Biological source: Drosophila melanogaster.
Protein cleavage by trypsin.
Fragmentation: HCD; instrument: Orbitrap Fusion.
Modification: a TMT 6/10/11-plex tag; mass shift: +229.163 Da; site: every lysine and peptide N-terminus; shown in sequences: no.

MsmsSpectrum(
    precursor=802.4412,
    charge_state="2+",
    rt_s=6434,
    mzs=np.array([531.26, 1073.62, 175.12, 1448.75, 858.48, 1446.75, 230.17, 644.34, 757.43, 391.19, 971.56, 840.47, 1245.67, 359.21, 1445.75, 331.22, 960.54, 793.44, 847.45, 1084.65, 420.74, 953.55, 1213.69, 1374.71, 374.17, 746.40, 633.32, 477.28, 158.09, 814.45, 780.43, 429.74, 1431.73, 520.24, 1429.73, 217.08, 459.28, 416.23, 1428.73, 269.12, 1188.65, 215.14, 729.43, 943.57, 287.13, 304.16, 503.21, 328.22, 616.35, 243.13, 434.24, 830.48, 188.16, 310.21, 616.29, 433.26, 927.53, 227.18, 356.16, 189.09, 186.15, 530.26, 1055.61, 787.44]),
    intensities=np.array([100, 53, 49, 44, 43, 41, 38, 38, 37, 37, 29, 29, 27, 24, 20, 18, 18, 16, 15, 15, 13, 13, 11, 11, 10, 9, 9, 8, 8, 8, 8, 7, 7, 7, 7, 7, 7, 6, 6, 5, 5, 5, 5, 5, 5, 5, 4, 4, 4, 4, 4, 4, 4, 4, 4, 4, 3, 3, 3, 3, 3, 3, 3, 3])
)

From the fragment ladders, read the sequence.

Precursor neutral mass is 1602.868 Da (m/z 802.4412, charge state 2+).

In the y series, reading runs from the C-terminus and begins at water plus a proton (19.018):
y1 175.12: +156.10 = R
y2 304.16: +129.04 = E
y3 391.19: +87.03 = S
y4 520.24: +129.05 = E
y5 633.32: +113.08 = L/I
y6 746.40: +113.08 = L/I
y7 847.45: +101.05 = T
y8 960.54: +113.09 = L/I
y9 1073.62: +113.08 = L/I
y10 1188.65: +115.03 = D
y11 1245.67: +57.02 = G
MH+ exceeds the last y ion by 358.21, corresponding to E with the terminal +229.16

b ions: N-terminus first, starting mass one proton (1.007):
b1 359.21: +358.20 = E with the terminal +229.16
b2 416.23: +57.02 = G
b3 531.26: +115.03 = D
b4 644.34: +113.08 = L/I
b5 757.43: +113.09 = L/I
b6 858.48: +101.05 = T
b7 971.56: +113.08 = L/I
b8 1084.65: +113.09 = L/I
b9 1213.69: +129.04 = E
MH+ less water exceeds the last b ion by 372.17, corresponding to maybe W + W

Assigned peptide EGDILTLLESER, theoretical mass 1602.867 Da. The steps do not tell L from I, so the letters chosen there are not shown by the ladders.

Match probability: 99%
Peaks accounted for: 175.12 is y1 +R, 304.16 is y2 +E, 391.19 is y3 +S, 520.24 is y4 +E, 633.32 is y5 +L, 746.40 is y6 +L, 847.45 is y7 +T, 960.54 is y8 +L, 1073.62 is y9 +I, 1188.65 is y10 +D, 1245.67 is y11 +G, 359.21 is b1 +E, 416.23 is b2 +G, 531.26 is b3 +D, 644.34 is b4 +I, 757.43 is b5 +L, 858.48 is b6 +T, 971.56 is b7 +L, 1084.65 is b8 +L, 1213.69 is b9 +E, 158.09 is y1-NH3, 287.13 is y2-NH3, 374.17 is y3-NH3, 503.21 is y4-NH3, 616.29 is y5-NH3, 1055.61 is y9-H2O, 840.47 is b6-H2O, 953.55 is b7-H2O, 331.22 is a1, 616.35 is a4, 729.43 is a5, 830.48 is a6, 943.57 is a7, 793.44 is prec-H2O^2+, 189.09 is int(ES-CO), 215.14 is int(LT), 217.08 is int(ES), 227.18 is int(IL), 243.13 is int(LE), 310.21 is int(ILT-H2O), 328.22 is int(ILT), 230.17 is whole tag